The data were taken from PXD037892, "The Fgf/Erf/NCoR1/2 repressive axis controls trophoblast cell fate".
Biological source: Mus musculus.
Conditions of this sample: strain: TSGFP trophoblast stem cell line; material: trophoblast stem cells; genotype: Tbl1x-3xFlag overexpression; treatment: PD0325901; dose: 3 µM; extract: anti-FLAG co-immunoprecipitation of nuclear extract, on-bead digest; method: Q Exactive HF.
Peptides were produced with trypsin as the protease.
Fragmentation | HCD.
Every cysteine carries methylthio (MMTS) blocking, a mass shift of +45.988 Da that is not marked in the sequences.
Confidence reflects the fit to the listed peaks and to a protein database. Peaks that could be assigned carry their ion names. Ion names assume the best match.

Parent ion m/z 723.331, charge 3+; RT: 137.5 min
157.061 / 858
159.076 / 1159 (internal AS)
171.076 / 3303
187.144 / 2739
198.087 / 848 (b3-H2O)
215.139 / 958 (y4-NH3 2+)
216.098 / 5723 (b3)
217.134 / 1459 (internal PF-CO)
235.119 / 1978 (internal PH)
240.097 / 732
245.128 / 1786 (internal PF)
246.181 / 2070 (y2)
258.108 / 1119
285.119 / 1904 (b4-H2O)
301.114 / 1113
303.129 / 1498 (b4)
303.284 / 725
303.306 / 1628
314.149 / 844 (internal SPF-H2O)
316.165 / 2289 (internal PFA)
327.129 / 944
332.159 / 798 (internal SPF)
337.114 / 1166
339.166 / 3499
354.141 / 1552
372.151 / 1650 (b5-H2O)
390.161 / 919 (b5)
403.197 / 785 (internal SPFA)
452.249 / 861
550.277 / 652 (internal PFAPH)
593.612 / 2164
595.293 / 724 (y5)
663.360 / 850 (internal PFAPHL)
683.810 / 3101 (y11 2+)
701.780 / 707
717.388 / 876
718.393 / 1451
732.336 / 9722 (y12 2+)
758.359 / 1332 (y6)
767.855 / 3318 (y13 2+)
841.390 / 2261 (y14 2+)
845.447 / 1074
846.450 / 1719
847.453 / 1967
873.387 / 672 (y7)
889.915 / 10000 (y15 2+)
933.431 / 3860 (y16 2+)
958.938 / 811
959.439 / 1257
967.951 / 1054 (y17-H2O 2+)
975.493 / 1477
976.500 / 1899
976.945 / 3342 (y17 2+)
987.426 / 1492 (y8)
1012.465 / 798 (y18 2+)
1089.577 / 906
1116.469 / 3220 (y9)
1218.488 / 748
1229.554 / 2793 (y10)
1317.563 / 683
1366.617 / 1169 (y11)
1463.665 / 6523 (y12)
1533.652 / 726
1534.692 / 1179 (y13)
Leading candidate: SGASSPFAPHLENDYCSLVK
Conf.: 0.99
Modifications: only the fixed ones
Protein match: Inactive tyrosine-protein kinase PRAG1 (Prag1, Q571I4)